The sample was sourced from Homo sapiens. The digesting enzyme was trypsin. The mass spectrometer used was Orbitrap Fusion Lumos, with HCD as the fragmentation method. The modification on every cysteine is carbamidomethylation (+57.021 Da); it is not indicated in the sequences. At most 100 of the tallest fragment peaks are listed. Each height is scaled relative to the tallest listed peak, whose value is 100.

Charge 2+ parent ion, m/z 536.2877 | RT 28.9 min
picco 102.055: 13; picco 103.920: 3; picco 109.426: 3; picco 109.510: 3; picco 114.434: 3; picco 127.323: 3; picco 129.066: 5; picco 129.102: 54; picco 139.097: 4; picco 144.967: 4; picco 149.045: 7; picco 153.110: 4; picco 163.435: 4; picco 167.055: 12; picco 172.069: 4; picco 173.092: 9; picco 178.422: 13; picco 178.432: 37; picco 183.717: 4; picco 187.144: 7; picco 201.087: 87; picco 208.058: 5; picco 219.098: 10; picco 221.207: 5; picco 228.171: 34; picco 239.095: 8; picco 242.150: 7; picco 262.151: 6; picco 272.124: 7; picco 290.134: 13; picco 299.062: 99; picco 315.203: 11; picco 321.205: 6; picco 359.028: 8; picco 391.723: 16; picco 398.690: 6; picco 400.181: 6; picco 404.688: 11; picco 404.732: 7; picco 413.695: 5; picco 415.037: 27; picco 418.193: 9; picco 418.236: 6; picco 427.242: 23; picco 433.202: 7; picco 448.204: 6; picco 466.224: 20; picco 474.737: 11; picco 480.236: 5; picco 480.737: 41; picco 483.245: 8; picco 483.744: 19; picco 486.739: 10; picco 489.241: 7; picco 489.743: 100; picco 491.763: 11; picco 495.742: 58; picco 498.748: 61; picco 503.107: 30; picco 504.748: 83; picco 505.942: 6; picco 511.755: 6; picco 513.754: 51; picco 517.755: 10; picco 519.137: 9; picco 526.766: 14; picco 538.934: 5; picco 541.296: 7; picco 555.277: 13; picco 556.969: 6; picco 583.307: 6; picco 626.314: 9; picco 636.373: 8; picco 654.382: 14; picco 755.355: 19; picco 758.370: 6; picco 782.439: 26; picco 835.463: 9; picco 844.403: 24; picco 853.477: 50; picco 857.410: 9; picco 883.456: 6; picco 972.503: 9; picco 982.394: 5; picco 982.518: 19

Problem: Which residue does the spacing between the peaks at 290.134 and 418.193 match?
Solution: The spacing comes out at 128.059. That corresponds to glutamine (Q), residue mass 128.059.

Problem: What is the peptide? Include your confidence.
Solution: VKSPELQAEA [secure]

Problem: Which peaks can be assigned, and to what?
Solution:
102.055 → imm E
201.087 → y2-18
219.098 → y2
228.171 → b2
272.124 → y3-18
290.134 → y3
315.203 → b3
391.723 → b7^2+
400.181 → y4-18
418.193 → y4
418.236 → b8-18^2+
427.242 → b8^2+
483.245 → b9-17^2+
491.763 → b9^2+
541.296 → b5
636.373 → b6-18
654.382 → b6
782.439 → b7
835.463 → b8-18
844.403 → y8
853.477 → b8
972.503 → y9
982.518 → b9

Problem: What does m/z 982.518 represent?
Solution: m/z 982.518: b9, the first 9 residues (VKSPELQAE), charge 1+.

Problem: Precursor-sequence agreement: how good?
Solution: The calculated m/z is 536.2877, so the error is +0.1 ppm.